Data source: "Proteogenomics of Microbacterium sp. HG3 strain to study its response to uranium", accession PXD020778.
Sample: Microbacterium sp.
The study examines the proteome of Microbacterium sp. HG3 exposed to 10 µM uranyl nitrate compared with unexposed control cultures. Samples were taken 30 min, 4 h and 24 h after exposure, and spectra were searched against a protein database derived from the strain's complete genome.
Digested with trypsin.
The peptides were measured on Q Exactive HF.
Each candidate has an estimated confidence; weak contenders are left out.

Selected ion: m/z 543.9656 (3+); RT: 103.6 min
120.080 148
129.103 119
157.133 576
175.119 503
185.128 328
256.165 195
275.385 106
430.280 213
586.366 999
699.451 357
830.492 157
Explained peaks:
m/z 175.119: y1
m/z 430.280: y4
m/z 586.366: y6
m/z 699.451: y7
m/z 830.492: y8
m/z 185.128: b2
m/z 256.165: b3
m/z 157.133: a2
Candidate sequences:
#1 ALAMGADAVMLGVALAR (prob. 90%)
Modifications: none | Calculated monoisotopic mass: 1628.8742 Da | Precursor mass error: +0.5 ppm | Matched intensity: 90% | Bond coverage: 7 of 16 | Residues whose order the peaks leave open: A1-L2, M4-V9, G12-V13, A14-A16